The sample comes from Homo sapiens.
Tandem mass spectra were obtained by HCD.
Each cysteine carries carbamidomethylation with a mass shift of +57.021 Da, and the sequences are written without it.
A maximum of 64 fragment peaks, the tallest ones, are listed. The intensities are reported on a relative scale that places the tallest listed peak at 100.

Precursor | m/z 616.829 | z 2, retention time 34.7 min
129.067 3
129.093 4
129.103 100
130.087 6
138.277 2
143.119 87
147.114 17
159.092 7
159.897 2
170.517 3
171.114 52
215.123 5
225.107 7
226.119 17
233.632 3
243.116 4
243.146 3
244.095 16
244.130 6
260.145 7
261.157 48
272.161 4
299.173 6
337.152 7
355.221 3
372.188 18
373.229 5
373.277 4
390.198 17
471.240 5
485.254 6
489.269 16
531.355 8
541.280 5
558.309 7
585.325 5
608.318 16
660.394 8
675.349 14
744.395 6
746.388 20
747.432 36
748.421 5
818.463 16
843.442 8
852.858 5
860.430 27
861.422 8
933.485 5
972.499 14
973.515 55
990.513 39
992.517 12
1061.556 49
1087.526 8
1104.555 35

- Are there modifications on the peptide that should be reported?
  Negative.

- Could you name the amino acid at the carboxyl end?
  Lysine, i.e. K.

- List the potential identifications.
  KMINAWVENK - 0.99

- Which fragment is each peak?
  y1 at 147.11; y2 at 261.16; y3 at 390.20; y4 at 489.27; y5 at 675.35; y6 at 746.39; y7 at 860.43; y8 at 973.52; y9 at 1104.56; b2 at 260.15; b3 at 373.23; b5 at 558.31; b6 at 744.40; b8 at 972.50; y1-H2O at 129.10; y1-NH3 at 130.09; y2-H2O at 243.15; y2-NH3 at 244.13; y3-H2O at 372.19; y9-NH3 at 1087.53; b2-NH3 at 243.12; b3-H2O at 355.22; b5-NH3 at 541.28; prec-NH3++ at 608.32; EN internal at 244.10; INA internal at 299.17; NAWV internal at 471.24; INAW internal at 485.25; Imm-W at 159.09